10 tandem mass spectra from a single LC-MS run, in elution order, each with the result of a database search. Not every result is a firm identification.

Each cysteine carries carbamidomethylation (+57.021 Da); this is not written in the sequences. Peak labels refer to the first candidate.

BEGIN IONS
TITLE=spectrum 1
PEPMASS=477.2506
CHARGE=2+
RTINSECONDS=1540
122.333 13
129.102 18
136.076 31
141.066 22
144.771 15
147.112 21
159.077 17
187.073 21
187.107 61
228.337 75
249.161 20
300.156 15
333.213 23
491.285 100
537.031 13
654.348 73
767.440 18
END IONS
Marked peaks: y1 147.112 | y7 767.440 | b2 187.073 | y1-H2O 129.102 | a2 159.077 | imm(Y) 136.076
Possible sequences:
#1 GESVYSIAK (low, 45%)
Neutral mass: 952.487 Da

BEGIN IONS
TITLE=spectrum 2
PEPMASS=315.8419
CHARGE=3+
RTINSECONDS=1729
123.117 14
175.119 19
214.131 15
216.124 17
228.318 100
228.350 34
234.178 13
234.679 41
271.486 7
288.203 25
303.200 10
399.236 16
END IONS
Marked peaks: y1 175.119 | y2 288.203 | b2 214.131 | y3-H2O 399.236
Possible sequences:
#1 GRLDSELR (medium, 75%)
Neutral mass: 944.504 Da

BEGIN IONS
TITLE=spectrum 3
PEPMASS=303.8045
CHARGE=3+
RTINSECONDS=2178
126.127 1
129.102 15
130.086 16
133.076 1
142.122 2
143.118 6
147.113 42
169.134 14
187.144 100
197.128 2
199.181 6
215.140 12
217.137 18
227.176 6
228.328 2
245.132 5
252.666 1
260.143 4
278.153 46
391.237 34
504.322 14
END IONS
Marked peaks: none made
Possible sequences: unassigned
Neutral mass: 908.392 Da

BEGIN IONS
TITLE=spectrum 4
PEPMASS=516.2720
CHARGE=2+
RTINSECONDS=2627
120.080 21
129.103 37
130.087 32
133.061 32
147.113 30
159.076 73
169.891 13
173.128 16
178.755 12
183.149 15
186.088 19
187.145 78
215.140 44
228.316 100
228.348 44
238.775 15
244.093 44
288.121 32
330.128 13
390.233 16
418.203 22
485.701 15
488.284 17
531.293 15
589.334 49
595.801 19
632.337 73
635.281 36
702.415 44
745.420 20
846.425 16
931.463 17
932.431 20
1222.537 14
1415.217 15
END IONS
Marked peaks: y1 147.113 | b2 159.076 | b3 288.121 | y1-H2O 129.103 | y1-NH3 130.087
Possible sequences:
#1 SAEEAINVAK (very low, 35%)
Neutral mass: 1030.529 Da

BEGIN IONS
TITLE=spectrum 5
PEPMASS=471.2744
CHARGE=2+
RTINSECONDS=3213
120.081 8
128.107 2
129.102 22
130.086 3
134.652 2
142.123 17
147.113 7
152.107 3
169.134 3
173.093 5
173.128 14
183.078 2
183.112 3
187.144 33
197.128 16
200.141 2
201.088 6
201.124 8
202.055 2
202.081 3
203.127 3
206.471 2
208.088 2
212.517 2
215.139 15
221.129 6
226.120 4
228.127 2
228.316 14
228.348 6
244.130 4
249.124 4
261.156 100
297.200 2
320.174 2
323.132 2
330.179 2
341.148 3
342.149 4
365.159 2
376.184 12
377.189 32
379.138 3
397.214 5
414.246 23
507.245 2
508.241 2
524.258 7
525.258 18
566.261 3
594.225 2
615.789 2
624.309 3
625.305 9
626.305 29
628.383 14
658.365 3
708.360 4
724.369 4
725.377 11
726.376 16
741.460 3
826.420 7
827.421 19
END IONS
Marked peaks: y4 414.246 | y6 628.383 | y7 741.460 | b2 201.088 | b2-H2O 183.078 | b4-H2O 397.214 | a2 173.093
Possible sequences:
#1 EAITIPAAR (low, 50%)
Neutral mass: 940.534 Da

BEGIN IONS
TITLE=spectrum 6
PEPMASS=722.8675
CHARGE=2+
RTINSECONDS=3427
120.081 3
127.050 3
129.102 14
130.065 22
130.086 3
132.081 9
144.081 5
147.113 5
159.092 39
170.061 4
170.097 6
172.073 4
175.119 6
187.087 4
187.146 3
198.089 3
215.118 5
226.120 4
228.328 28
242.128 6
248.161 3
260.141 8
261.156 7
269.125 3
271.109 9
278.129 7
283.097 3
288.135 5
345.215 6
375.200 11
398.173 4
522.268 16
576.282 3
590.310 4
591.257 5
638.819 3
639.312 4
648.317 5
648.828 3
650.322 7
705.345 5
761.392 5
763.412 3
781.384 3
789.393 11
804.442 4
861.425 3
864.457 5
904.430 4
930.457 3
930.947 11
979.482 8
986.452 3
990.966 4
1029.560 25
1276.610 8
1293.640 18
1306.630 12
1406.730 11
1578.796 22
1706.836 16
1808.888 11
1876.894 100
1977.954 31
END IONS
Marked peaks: y1 147.113 | y6 590.310 | y8 804.442 | y10 1029.560 | y1-H2O 129.102 | y1-NH3 130.086 | y13-NH3^2 650.322 | b4-H2O 269.125 | b5-H2O 398.173
Possible sequences:
#1 AGGTEPQTLADLGSK (medium, 80%)
Neutral mass: 1443.720 Da
Further peaks fit a co-eluting peptide: ATM(ox)M(ox)DTIQFAER/2 at m/z 723.32, with y1 175.119 | y3 375.200 | y4 522.268 | y6 763.412 | y7 864.457 | y8 979.482

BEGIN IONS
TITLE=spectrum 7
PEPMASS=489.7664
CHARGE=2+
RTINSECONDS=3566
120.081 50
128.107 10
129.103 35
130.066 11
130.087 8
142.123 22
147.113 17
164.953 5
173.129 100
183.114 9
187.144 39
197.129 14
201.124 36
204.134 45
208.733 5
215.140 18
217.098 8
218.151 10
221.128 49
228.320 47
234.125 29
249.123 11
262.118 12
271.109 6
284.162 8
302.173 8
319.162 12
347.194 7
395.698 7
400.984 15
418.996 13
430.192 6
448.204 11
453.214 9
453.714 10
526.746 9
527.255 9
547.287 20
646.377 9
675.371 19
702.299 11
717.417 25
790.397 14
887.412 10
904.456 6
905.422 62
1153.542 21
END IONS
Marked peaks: y1 147.113 | y2 218.151 | y3 347.194 | y6 646.377 | y7 717.417 | b2 262.118 | y1-H2O 129.103 | y1-NH3 130.087 | y2-NH3 201.124 | a2 234.125 | imm(F) 120.081
Possible sequences:
#1 NFAVSLEAK (medium, 80%)
Neutral mass: 977.518 Da

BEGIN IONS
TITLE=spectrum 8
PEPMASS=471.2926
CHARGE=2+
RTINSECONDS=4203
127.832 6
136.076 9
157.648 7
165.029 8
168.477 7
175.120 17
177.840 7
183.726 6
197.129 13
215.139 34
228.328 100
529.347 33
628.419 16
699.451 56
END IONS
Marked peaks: y1 175.120 | y4 529.347 | y5 628.419 | y6 699.451 | a2 215.139
Possible sequences:
#1 EIAVQLLR (fairly high, 95%)
Bond coverage: 4 of 7
Neutral mass: 940.571 Da

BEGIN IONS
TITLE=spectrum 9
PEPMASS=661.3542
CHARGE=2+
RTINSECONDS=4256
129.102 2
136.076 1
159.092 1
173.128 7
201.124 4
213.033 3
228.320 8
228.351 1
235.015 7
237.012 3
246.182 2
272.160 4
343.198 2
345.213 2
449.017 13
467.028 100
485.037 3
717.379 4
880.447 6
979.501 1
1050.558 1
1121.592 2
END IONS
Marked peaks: none made
Possible sequences: none found
Neutral mass: 1320.694 Da

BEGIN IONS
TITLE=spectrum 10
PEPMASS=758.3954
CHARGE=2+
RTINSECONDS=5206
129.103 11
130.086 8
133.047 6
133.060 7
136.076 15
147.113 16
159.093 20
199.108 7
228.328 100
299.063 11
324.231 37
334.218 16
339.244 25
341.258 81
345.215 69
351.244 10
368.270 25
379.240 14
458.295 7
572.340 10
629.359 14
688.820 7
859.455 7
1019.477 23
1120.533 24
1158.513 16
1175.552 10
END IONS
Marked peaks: none made
Possible sequences: not identified
Neutral mass: 1514.776 Da

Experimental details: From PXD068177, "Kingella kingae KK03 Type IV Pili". The sample material stems from Kingella kingae PYKK081. Conditions of this sample: strain: KK03; genotype: wild type; material: purified type IV pili; medium: chocolate agar. Protein cleavage by trypsin. Which instrument? Orbitrap Exploris 480.